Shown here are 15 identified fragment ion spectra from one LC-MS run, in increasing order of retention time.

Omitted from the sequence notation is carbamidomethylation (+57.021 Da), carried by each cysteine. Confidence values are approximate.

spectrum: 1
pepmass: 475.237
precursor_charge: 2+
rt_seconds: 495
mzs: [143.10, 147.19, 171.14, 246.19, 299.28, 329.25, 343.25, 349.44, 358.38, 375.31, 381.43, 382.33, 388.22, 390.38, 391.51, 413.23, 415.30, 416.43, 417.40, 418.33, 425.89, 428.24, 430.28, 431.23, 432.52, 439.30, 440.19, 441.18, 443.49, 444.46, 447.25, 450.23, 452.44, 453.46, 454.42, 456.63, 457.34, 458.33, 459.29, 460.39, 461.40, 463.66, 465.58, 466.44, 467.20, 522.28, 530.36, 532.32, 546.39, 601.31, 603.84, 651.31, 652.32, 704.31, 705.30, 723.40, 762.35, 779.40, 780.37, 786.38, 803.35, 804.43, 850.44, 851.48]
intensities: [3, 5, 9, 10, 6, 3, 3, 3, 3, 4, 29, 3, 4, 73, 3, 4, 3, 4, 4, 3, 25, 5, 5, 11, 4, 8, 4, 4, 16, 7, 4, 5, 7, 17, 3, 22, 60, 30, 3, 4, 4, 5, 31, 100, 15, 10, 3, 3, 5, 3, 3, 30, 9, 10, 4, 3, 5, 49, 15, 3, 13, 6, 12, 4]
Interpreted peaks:
147.19 y1 +K
246.19 y2 +V
375.31 y3 +E
522.28 y4 +M[+15.9949]
651.31 y5 +E
779.40 y6 +Q
390.38 y6²⁺
850.44 y7 +A
425.89 y7²⁺
171.14 b2 +VA
299.28 b3 +Q
428.24 b4 +E
704.31 b6 +M[+15.9949]E
803.35 b7 +V
762.35 y6-NH3
381.43 y6-H2O²⁺
786.38 b7-NH3
143.10 a2
466.44 parent-H2O²⁺
652.32 y5 13C
705.30 b6 13C
780.37 y6 13C
804.43 b7 13C
851.48 y7 13C
Peptide call: VAQEM[+15.9949]EVK [secure]
Modifications: oxidation on M5
Matched intensity: 57%

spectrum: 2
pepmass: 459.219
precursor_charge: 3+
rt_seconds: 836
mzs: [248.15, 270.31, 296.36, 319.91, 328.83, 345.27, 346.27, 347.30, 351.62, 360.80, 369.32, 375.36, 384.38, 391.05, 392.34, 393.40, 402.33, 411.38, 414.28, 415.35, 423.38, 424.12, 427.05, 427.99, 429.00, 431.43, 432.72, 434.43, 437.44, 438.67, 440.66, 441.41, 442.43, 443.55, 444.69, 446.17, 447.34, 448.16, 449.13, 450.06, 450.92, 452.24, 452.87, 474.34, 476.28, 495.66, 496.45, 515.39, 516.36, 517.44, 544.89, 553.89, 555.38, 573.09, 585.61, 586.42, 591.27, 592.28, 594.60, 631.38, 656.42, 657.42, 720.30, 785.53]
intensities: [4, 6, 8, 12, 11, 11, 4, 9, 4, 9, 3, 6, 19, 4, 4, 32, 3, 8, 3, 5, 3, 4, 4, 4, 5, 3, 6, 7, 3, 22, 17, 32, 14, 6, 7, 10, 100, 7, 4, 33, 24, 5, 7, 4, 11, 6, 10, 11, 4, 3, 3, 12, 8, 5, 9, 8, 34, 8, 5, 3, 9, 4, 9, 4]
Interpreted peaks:
347.30 y3 +DRG
476.28 y4 +E
591.27 y5 +D
296.36 y5²⁺
720.30 y6 +E
360.80 y6²⁺
553.89 y10²⁺
270.31 b2 +LR
555.38 b5 +PST
656.42 b6 +T
328.83 b6²⁺
785.53 b7 +E
393.40 b7²⁺
515.39 b9²⁺ +DE
496.45 y9-H2O²⁺
319.91 b6-H2O²⁺
384.38 b7-H2O²⁺
592.28 y5 13C
657.42 b6 13C
Peptide call: LRPSTTEDEDRG [secure]
Modifications: none
Matched intensity: 34%

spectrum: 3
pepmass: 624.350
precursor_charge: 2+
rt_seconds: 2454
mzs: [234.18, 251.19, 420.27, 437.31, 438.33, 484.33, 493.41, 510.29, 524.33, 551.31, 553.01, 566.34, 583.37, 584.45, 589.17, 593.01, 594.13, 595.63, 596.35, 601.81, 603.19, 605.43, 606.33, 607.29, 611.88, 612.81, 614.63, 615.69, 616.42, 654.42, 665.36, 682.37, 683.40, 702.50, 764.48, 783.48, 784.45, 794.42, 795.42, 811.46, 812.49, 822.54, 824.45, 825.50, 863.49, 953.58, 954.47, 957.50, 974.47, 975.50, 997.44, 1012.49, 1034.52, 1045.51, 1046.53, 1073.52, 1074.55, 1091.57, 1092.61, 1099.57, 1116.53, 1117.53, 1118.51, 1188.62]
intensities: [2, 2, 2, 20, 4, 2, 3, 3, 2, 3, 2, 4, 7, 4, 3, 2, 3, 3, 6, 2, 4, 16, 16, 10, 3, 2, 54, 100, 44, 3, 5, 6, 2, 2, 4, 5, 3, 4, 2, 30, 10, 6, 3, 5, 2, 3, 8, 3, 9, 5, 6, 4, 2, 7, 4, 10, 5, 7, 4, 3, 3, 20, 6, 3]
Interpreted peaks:
437.31 y3 +YVR
764.48 y6 +VVE
863.49 y7 +V
1034.52 y9 +GN
1091.57 y10 +G
484.33 b5
583.37 b6 +V
682.37 b7 +V
811.46 b8 +E
974.47 b9 +Y
1073.52 b10 +V
420.27 y3-NH3
794.42 b8-NH3
957.50 b9-NH3
654.42 a7
783.48 a8
615.69 parent-H2O²⁺
438.33 y3 13C
683.40 b7 13C
795.42 b8-NH3 13C
812.49 b8 13C
975.50 b9 13C
1092.61 y10 13C
Peptide call: RGGNVVVEYVR [probable]
Modifications: none
Matched intensity: 46%

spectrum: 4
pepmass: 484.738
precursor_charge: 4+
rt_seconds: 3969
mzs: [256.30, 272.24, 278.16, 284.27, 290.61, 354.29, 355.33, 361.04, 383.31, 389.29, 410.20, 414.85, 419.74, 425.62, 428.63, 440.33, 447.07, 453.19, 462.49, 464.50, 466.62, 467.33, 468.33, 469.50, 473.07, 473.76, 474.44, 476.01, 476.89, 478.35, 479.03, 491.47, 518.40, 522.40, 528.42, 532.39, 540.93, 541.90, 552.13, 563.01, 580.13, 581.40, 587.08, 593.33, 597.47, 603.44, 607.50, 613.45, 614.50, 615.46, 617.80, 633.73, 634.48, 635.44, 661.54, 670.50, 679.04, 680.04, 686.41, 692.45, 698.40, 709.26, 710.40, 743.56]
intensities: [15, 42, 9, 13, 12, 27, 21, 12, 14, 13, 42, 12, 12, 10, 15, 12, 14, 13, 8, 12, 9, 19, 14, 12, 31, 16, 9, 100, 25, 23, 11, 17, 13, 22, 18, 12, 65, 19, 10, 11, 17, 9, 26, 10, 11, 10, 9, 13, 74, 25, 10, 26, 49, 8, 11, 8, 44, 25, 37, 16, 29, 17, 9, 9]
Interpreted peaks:
278.16 y2 +MK
593.33 y5 +EDA
540.93 y9²⁺
614.50 y10²⁺ +F
410.20 y10³⁺
679.04 y11²⁺ +E
743.56 y12²⁺ +E
354.29 b4
580.13 b6 +PE
709.26 b7 +E
428.63 b8²⁺ +F
478.35 b9²⁺ +V
710.40 b7 13C
Peptide call: KGPAPEEFVMTREDAMK [secure]
Modifications: none
Matched intensity: 28%

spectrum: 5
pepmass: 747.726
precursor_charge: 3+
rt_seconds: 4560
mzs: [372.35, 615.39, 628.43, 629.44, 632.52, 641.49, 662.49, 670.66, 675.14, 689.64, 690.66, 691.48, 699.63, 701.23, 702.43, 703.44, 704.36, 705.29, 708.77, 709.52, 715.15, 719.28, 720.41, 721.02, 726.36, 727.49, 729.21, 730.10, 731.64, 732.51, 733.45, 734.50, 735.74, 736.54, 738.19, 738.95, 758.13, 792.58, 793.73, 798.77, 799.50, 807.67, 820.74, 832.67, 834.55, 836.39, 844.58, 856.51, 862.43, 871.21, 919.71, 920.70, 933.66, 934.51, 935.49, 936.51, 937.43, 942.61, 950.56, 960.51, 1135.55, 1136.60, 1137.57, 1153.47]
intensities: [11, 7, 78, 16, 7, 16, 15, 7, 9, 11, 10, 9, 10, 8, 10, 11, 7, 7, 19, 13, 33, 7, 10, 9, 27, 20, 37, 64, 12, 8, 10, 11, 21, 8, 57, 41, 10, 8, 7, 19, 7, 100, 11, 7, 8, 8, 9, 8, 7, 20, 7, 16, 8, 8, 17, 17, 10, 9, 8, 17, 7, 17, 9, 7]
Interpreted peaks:
628.43 y6
856.51 y8 +EV
641.49 y12²⁺
733.45 b7
832.67 b8 +V
960.51 b9 +Q
758.13 b14²⁺
807.67 b15²⁺ +V
632.52 y12-H2O²⁺
942.61 b9-H2O
709.52 y7-H2O or y20³⁺
Peptide call: DIHGPVNVQPVTQEVPTSPAR [probable]
Modifications: none
Matched intensity: 26%

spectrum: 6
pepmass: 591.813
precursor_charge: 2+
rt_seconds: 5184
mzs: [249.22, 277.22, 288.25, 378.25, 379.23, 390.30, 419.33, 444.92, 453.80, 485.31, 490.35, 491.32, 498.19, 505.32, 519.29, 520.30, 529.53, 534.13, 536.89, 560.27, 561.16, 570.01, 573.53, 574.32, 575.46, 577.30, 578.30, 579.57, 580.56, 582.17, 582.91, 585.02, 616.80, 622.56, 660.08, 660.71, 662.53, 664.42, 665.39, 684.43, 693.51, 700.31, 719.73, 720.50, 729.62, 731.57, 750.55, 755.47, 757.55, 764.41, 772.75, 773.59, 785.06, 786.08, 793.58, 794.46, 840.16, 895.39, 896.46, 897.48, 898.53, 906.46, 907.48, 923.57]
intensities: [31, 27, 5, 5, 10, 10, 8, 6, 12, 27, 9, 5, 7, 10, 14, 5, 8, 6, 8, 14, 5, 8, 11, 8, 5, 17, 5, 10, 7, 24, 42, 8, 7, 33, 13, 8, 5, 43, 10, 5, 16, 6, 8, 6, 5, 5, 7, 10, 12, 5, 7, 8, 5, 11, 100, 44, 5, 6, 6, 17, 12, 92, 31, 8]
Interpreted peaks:
288.25 y2 +LR
419.33 y3 +M
490.35 y4 +A
577.30 y5 +S
664.42 y6 +S
793.58 y7 +E
906.46 y8 +L
453.80 y8²⁺
277.22 b2 +YL
390.30 b3 +L
519.29 b4 +E
693.51 b6 +SS
764.41 b7 +A
895.39 b8 +M
560.27 y5-NH3
249.22 a2
582.91 parent-H2O²⁺
520.30 b4 13C
561.16 y5-NH3 13C
578.30 y5 13C
665.39 y6 13C
794.46 y7 13C
907.48 y8 13C
Peptide call: YLLESSAMLR [secure]
Modifications: none
Matched intensity: 59%

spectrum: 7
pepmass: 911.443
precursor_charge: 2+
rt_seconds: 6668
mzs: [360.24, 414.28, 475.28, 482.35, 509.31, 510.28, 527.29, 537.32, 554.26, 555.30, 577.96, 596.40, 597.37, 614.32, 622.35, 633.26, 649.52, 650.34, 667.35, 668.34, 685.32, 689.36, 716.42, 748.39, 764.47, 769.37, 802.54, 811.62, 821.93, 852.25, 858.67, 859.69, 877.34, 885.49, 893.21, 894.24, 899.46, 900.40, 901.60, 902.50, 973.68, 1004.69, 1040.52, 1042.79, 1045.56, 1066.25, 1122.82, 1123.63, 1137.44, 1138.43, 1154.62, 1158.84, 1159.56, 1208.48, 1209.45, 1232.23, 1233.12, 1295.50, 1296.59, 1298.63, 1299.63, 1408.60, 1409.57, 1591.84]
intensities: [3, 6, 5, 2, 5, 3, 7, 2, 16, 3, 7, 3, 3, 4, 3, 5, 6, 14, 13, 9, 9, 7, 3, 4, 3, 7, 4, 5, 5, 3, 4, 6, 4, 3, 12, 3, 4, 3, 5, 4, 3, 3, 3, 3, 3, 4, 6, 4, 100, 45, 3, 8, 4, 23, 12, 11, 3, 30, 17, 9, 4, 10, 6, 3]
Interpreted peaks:
360.24 y4
633.26 y6 +SW
748.39 y7 +D
877.34 y8 +E
1040.52 y9 +Y
1137.44 y10 +P
1208.48 y11 +A
1295.50 y12 +S
1408.60 y13 +L
414.28 b4
527.29 b5 +L
614.32 b6 +S
685.32 b7 +A
509.31 b5-H2O
667.35 b7-H2O
764.47 b8-H2O
1138.43 y10 13C
1209.45 y11 13C
1296.59 y12 13C
1409.57 y13 13C
Peptide call: SLNVLSAPYEDSWGAGR [secure]
Modifications: none
Matched intensity: 58%
Organism: Magallana gigas

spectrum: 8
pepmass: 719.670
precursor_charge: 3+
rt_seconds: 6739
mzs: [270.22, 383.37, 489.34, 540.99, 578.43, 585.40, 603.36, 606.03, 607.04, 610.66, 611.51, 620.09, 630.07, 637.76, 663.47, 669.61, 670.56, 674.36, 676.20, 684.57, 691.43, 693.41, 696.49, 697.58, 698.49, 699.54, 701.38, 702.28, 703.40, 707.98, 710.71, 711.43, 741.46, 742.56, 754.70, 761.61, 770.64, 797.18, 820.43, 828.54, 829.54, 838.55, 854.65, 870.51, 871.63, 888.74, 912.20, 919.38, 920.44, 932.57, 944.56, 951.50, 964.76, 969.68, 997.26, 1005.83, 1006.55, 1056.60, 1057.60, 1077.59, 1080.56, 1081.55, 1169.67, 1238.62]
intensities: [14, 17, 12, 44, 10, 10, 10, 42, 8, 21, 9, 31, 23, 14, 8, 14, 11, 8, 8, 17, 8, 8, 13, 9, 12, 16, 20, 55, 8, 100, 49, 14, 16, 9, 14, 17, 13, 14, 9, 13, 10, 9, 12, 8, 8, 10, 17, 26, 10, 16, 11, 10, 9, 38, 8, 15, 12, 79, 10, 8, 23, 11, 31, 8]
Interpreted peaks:
578.43 y5
741.46 y6 +Y
870.51 y7 +E
1080.56 y9 +PL
540.99 y9²⁺
1238.62 y11 +GT
620.09 y11²⁺
669.61 y12²⁺ +V
770.64 y14²⁺ +TT
820.43 b8
919.38 b9 +V
1077.59 b11 +GT
932.57 b18²⁺
1005.83 b19²⁺ +F
969.68 y18-H2O²⁺
702.28 b7-NH3
997.26 b19-H2O²⁺
691.43 a7
703.40 b7-NH3 13C
742.56 y6 13C
920.44 b9 13C
1081.55 y9 13C
Peptide call: SNDDDATTVGTPLEYGQVFK [probable]
Modifications: none
Matched intensity: 34%

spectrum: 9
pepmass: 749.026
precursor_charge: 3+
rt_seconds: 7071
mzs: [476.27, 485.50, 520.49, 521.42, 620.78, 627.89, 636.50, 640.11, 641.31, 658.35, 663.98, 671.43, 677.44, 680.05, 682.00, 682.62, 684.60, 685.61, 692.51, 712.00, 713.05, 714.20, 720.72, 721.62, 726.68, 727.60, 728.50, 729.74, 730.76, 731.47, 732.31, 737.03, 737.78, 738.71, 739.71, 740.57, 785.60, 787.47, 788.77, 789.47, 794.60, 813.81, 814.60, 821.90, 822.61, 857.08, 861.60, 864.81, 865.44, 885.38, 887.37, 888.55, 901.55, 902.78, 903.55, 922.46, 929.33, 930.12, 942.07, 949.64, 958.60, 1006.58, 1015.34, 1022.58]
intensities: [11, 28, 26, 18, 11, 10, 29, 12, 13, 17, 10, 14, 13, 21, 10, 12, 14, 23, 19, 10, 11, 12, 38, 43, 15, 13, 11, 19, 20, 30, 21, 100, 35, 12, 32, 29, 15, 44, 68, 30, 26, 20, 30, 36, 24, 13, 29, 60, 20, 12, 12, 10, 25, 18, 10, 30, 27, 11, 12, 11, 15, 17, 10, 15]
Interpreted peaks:
476.27 y4
787.47 y7 +PTL
901.55 y8 +N
636.50 y11²⁺ +PSW
680.05 y12²⁺ +S
737.78 y13²⁺ +D
794.60 y14²⁺ +N
958.60 y17²⁺ +DNV
1015.34 y18²⁺ +I
658.35 b6
887.37 b8 +ND
885.38 b16²⁺
942.07 b17²⁺ +L
720.72 b13-H2O²⁺
Peptide call: DTIDNVNDSPSWNPTLLESK [probable]
Modifications: none
Matched intensity: 22%

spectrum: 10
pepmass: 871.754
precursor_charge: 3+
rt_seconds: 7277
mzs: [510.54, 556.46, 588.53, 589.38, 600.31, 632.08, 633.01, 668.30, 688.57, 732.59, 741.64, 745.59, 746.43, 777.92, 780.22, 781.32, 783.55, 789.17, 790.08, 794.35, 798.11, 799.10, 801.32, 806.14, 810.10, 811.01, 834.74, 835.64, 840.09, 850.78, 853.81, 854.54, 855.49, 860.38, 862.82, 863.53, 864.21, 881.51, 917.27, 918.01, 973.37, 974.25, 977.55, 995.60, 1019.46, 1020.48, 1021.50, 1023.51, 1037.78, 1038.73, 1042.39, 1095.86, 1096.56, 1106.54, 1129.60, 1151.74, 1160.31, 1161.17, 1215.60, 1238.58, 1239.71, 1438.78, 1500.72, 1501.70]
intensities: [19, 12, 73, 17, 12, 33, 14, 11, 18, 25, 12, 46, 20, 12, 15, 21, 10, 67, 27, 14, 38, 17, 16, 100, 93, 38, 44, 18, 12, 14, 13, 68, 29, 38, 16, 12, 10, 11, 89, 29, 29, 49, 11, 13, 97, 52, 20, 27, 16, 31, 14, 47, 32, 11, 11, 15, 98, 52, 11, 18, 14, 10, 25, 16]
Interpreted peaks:
794.35 y6
1019.46 y8 +PQ
510.54 y8²⁺
588.53 y9²⁺ +R
632.08 y10²⁺ +S
688.57 y11²⁺ +L
745.59 y12²⁺ +N
810.10 y13²⁺ +E
917.27 y15²⁺ +TL
973.37 y16²⁺ +L
1095.86 y18²⁺ +DE
1160.31 y19²⁺ +E
668.30 b5
781.32 b6 +L
995.60 b8 +TL
1238.58 b10 +EN
1438.78 b12 +LS
798.11 b13²⁺ +R
977.55 b8-H2O
1106.54 b9-H2O
1020.48 y8 13C
1239.71 b10 13C
Peptide call: FFEDELTLENLSRPQLQAM[+15.9949]CR [secure]
Modifications: oxidation on M19
Matched intensity: 45%

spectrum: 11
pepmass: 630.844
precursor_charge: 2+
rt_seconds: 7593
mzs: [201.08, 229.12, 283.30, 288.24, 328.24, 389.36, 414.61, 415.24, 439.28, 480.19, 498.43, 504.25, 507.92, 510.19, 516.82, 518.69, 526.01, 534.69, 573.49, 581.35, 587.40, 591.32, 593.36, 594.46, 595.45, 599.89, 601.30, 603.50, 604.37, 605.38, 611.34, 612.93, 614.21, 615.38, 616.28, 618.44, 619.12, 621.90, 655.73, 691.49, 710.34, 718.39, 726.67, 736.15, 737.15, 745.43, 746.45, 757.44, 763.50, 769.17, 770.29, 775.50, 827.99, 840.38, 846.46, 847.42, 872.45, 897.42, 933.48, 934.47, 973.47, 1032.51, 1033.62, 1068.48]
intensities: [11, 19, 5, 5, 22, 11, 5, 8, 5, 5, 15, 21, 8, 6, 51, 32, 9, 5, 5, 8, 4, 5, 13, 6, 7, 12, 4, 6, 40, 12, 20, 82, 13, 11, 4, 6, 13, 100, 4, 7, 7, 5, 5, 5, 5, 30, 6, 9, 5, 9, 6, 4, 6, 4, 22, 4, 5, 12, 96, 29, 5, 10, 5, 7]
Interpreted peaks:
288.24 y2 +IR
389.36 y3 +T
504.25 y4 +D
745.43 y6 +LQ
846.46 y7 +T
933.48 y8 +S
1032.51 y9 +V
516.82 y9²⁺
573.49 y10²⁺ +L
229.12 b2 +DL
328.24 b3 +V
415.24 b4 +S
757.44 b7 +TLQ
872.45 b8 +D
973.47 b9 +T
507.92 y9-H2O²⁺
611.34 b6-H2O
1068.48 b10-H2O
201.08 a2
621.90 parent-H2O²⁺
746.45 y6 13C
847.42 y7 13C
934.47 y8 13C
1033.62 y9 13C
Peptide call: DLVSTLQDTIR [secure]
Modifications: none
Matched intensity: 55%
Organism: Magallana gigas

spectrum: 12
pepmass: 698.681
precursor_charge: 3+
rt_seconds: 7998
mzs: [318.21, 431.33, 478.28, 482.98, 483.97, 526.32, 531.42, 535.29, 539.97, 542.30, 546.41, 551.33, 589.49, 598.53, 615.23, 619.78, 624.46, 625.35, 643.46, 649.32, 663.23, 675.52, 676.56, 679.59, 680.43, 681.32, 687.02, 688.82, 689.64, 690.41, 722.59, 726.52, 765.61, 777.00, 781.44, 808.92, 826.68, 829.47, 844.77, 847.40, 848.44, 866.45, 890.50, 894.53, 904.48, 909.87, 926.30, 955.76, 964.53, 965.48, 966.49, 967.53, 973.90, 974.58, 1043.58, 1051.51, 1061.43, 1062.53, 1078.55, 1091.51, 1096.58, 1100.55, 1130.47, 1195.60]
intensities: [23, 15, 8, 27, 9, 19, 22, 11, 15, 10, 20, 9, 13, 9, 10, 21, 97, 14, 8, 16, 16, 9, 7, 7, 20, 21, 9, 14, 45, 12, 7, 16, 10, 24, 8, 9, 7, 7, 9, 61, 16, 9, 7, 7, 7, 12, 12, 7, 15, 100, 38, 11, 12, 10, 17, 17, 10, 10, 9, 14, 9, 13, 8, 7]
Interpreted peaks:
478.28 y4
964.53 y8
482.98 y8²⁺
1051.51 y9 +S
526.32 y9²⁺
624.46 y11²⁺ +PV
777.00 y14²⁺ +TGF
826.68 y15²⁺ +V
955.76 y17²⁺ +EE
542.30 b5
643.46 b6 +T
847.40 b8 +GF
1043.58 b10 +PV
1130.47 b11 +S
808.92 b15²⁺
866.45 b16²⁺ +D
909.87 b17²⁺ +S
973.90 b18²⁺ +K
829.47 b8-H2O
726.52 y13²⁺ or b14-H2O²⁺
965.48 b18-H2O²⁺ or b18-NH3²⁺
848.44 b8 13C
Peptide call: AIEEVTGFPVSPELFDSKE [secure]
Modifications: none
Matched intensity: 47%
Organism: Magallana gigas

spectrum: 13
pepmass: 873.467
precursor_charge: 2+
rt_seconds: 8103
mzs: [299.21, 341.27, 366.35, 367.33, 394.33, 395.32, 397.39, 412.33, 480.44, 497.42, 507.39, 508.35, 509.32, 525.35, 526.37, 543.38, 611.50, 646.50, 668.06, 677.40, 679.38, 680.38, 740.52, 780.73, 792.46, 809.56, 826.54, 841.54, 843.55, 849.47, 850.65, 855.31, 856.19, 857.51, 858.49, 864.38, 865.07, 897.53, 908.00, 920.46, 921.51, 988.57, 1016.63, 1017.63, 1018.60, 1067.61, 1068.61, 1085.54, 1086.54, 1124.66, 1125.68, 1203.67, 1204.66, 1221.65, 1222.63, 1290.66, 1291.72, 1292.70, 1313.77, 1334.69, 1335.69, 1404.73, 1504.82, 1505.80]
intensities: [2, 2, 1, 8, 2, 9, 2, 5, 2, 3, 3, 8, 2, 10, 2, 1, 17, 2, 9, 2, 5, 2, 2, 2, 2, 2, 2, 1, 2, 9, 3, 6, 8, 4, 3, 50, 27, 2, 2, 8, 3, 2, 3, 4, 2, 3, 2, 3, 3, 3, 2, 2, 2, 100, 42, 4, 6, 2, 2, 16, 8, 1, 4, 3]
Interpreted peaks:
792.46 y7
849.47 y8 +G
920.46 y9 +A
1221.65 y12 +PGF
611.50 y12²⁺
1334.69 y13 +L
668.06 y13²⁺
1504.82 y15 +GI
299.21 b3 +QLG
412.33 b4 +I
525.35 b5 +L
826.54 b8 +PGF
897.53 b9 +A
394.33 b4-H2O
395.32 b4-NH3
507.39 b5-H2O
508.35 b5-NH3
497.42 a5
864.38 parent-H2O²⁺
509.32 b5-NH3 13C
526.37 b5 13C
850.65 y8 13C
921.51 y9 13C
1222.63 y12 13C
1335.69 y13 13C
1505.80 y15 13C
Peptide call: QLGILPGFAGLGQDMTK [secure]
Modifications: none
Matched intensity: 71%

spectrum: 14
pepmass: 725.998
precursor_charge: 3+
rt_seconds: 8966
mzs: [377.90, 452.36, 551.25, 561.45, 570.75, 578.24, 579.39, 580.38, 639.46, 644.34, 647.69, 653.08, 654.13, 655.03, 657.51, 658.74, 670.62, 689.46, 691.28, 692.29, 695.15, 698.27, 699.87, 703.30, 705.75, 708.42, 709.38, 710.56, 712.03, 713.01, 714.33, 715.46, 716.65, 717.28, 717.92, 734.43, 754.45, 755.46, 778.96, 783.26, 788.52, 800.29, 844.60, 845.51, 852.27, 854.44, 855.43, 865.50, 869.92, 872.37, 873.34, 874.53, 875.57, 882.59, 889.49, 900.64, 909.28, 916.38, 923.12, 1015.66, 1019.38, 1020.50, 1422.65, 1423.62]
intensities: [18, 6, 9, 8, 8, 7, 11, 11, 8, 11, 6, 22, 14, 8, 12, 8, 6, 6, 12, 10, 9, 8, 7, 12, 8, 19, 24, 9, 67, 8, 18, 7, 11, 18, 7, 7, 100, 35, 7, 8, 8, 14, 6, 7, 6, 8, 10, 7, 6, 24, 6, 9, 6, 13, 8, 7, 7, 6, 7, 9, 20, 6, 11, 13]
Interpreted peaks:
657.51 y7
754.45 y8 +P
377.90 y8²⁺
882.59 y9 +Q
579.39 y11²⁺ +FQ
653.08 y12²⁺ +F
734.43 y13²⁺ +Y
578.24 b6
709.38 b7 +M
872.37 b8 +Y
1019.38 b9 +F
1422.65 b12 +FQQ
712.03 b12²⁺
1015.66 b19²⁺
865.50 y9-NH3
691.28 b7-H2O
854.44 b8-H2O
855.43 b8-NH3
800.29 y14²⁺ or b14-H2O²⁺
710.56 b7 13C
755.46 y8 13C
873.34 b8 13C
1020.50 b9 13C
Peptide call: SGGDNFMYFFQQPPGGLGEK [probable]
Modifications: none
Matched intensity: 56%

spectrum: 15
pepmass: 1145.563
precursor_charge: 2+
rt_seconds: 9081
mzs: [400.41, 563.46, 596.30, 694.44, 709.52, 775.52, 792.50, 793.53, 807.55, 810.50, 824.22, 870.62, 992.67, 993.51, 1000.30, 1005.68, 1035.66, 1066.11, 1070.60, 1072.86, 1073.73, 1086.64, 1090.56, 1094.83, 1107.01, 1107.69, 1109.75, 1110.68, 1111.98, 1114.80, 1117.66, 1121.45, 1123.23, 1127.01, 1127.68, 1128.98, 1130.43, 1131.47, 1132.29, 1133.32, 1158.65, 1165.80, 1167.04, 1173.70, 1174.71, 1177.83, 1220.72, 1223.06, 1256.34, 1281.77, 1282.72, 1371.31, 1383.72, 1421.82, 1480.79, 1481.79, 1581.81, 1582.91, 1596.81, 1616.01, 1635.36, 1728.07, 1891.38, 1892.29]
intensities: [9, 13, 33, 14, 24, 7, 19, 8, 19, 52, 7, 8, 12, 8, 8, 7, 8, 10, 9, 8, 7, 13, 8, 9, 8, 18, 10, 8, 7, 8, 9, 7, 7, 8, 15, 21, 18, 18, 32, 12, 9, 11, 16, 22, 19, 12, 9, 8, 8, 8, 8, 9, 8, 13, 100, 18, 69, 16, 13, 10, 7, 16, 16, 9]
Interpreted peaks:
400.41 y4
563.46 y5 +Y
694.44 y6 +M
807.55 y7 +L
992.67 y9 +GQ
1107.69 y10 +D
1220.72 y11 +L
1383.72 y12 +Y
1480.79 y13 +P
1581.81 y14 +T
596.30 b5
709.52 b6 +I
810.50 b7 +T
1070.60 b9 +PY
1596.81 b14
1728.07 b15 +M
1090.56 y10-NH3
792.50 b7-H2O
1165.80 b10-H2O
1281.77 b11-NH3
993.51 y9 13C
1282.72 b11-NH3 13C
1481.79 y13 13C
1582.91 y14 13C
Peptide call: [-17.0265]-QQLNEITPYLDGQLMYGPAR [secure]
Modifications: cyclisation to pyroglutamate on the N-terminus
Matched intensity: 53%

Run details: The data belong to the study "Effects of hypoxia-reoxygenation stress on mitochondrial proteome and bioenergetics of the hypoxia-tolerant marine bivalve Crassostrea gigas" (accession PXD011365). Species: Magallana gigas. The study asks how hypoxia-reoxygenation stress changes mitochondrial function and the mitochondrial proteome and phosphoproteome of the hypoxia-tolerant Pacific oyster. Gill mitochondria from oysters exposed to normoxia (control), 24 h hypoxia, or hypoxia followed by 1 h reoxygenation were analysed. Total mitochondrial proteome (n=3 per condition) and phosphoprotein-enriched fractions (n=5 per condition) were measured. Experimental condition: material: gill mitochondria; extract: phosphoprotein-enriched mitochondrial proteins. The sample was digested using trypsin. The method of fragmentation was CID. Fragments were measured at unit resolution, so match them within 0.5 m/z.